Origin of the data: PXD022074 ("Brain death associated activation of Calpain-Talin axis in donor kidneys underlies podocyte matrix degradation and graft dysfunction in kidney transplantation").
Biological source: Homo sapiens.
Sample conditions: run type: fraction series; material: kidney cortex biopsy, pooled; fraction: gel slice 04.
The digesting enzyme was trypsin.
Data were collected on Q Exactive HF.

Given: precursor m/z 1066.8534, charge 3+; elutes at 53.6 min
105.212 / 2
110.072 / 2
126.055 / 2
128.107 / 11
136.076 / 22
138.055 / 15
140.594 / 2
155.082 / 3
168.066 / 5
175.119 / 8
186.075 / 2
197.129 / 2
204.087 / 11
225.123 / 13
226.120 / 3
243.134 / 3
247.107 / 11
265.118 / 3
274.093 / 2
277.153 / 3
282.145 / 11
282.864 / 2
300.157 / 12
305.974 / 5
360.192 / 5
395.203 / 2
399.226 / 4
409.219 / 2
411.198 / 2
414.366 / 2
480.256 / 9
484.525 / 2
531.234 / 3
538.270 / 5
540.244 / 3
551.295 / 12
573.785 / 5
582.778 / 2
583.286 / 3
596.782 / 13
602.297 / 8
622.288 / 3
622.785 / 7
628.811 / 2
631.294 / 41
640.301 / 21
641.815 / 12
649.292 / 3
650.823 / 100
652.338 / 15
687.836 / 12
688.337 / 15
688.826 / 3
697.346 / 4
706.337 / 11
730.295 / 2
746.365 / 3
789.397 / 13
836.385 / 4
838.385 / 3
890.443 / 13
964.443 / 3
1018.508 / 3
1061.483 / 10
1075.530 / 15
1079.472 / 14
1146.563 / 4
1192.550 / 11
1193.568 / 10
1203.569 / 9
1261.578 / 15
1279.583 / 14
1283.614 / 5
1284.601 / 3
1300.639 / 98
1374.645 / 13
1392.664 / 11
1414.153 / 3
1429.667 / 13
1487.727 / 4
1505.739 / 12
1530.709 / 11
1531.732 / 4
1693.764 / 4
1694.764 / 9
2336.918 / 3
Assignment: [Acetyl]-LSGVQDGHQDISLLYTEPGAGQTHTAASFR, strong
Modified residues: acetylation on the N-terminus | Formula: C138H212N40O48 | Calculated mass: 3197.5378 Da | Explained intensity: 85% | Observed mass: 3197.538 Da | Order not shown by the fragments: L1-S2, Q5-H8, S28-F29
Labelled peaks: y13++ 650.823; y13+ 1300.639; b12-H2O++ 631.294; imm Y 136.076; b12++ 640.301; y10+ 1075.530; b12-H2O+ 1261.578; y6+ 652.338; b13-NH3++ 688.337; b10+ 1079.472; b12+ 1279.583; y7+ 789.397; y8+ 890.443; b13-H2O+ 1374.645; b2-H2O+ 225.123; b11++ 596.782; y14+ 1429.667; b14+ 1505.739; b13-H2O++ 687.836; b3+ 300.157; y5+ 551.295; y13-H2O++ 641.815; b11+ 1192.550; y15+ 1530.709; y14-H2O++ 706.337; b13+ 1392.664; internal YT-H2O 247.107; a1+ 128.107; b3-H2O+ 282.145; b10-H2O+ 1061.483; y12+ 1203.569; y4+ 480.256; y12++ 602.297; y1+ 175.119; y10++ 538.270; y11++ 573.785; y13-NH3+ 1283.614; y11+ 1146.563; y16+ 1693.764; b4+ 399.226; b8+ 836.385; b14-H2O+ 1487.727; y9+ 1018.508; y16-H2O++ 838.385; b10-H2O++ 531.234; internal YT 265.118; b9+ 964.443; b10++ 540.244; internal LY 277.153; internal PGA 226.120; b2+ 243.134; internal PG 155.082; y3+ 409.219; y7++ 395.203; internal THTA 411.198; imm H 110.072